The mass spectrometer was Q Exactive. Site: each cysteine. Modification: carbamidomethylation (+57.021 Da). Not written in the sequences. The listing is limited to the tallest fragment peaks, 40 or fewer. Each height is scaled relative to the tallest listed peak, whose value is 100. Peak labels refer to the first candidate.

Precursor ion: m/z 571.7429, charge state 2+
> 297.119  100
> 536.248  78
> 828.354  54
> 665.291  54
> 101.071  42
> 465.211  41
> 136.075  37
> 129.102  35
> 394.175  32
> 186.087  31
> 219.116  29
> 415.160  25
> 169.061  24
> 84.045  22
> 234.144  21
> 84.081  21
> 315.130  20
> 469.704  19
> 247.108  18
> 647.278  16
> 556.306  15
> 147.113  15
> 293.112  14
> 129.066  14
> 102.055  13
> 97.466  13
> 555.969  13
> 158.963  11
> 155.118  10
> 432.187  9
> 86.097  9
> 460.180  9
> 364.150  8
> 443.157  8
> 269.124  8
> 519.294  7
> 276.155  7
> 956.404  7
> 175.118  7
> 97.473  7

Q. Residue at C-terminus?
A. K (lysine).

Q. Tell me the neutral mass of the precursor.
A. The calculation (m/z − 1.00728) × 2 returns 1141.471 Da.

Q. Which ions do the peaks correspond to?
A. 84.045 imm(E-H2O), 84.081 imm(K-NH3), 101.071 imm(Q), 102.055 a1, 129.102 y1-H2O, 136.075 imm(Y), 147.113 y1, 169.061 b2-H2O, 186.087 internal-GQ, 234.144 y2, 293.112 internal-YE, 297.119 b3-H2O, 315.130 b3, 364.150 internal-YEA, 394.175 y3, 460.180 b4-H2O, 465.211 y4, 469.704 y8-H2O 2+, 536.248 y5, 647.278 y6-H2O, 665.291 y6, 828.354 y7, 956.404 y8

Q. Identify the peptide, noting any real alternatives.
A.
1) EGQYEAACSK, secure

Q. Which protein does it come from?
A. Intraflagellar transport protein 70B (IFT70B, Q8N4P2), residues 167 to 176; the same sequence is also encoded elsewhere (other genes: 1).

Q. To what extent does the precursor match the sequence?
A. The calculated value is m/z 571.7428, and the resulting error is +0.2 ppm.